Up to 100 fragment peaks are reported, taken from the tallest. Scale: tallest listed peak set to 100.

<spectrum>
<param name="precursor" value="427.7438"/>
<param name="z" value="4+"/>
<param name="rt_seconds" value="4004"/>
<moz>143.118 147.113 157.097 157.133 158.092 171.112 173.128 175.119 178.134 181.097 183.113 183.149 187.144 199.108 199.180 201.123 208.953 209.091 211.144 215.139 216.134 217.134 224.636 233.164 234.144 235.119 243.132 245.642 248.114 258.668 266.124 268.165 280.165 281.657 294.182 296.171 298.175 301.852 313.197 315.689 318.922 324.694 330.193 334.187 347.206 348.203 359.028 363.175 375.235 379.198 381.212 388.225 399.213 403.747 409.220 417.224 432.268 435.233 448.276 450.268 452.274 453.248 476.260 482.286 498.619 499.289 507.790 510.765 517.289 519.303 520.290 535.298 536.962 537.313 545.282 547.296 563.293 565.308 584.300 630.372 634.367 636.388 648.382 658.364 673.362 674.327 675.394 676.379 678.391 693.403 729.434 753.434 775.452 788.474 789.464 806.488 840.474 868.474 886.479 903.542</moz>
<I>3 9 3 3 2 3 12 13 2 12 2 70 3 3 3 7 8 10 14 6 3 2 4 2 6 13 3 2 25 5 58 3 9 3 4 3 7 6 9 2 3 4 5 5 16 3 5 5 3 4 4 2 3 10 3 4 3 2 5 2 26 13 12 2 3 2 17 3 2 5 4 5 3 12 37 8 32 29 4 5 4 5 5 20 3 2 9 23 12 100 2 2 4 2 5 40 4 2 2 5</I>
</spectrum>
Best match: GAHPLSIEPIGVRFSK (confidence 99%)
Formula: C78H126N22O21
Monoisotopic mass: 1706.9468 Da
Cleavages seen: 13 of 15
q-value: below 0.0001
From protein: Ceruloplasmin (CP, F6PQ46)
Order not shown by the fragments: G1-H3
Fragment annotation:
- internal-IG-CO, 143.118
- y1+, 147.113
- internal-GV, 157.097
- internal-IG, 171.112
- internal-LS-CO, 173.128
- internal-LS-H2O, 183.113
- internal-PL-CO, 183.149
- internal-LS, 201.123
- internal-PL, 211.144
- internal-IE-CO, 215.139
- y2-H2O+, 216.134
- y2+, 234.144
- internal-HP, 235.119
- internal-IE, 243.132
- b3-H2O+, 248.114
- b3+, 266.124
- internal-PIG, 268.165
- internal-PLS-H2O, 280.165
- internal-PLS, 298.175
- y8+++, 301.852
- internal-GVR, 313.197
- y6++, 347.206
- internal-HPL, 348.203
- b4+, 363.175
- y3+, 381.212
- y7++, 403.747
- internal-HPLS, 435.233
- y8++, 452.274
- b5+, 476.260
- y9-H2O++, 507.790
- y4-H2O+, 519.303
- y4-NH3+, 520.290
- a6+, 535.298
- y4+, 537.313
- b6-H2O+, 545.282
- b6+, 563.293
- y5+, 636.388
- a7+, 648.382
- b7-H2O+, 658.364
- y6-H2O+, 675.394
- b7+, 676.379
- y6+, 693.403
- y7-H2O+, 788.474
- y7-NH3+, 789.464
- y7+, 806.488
- y8+, 903.542

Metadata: Organism(s): Equus caballus. The enzyme used for digestion was trypsin. Acquired with HCD fragmentation.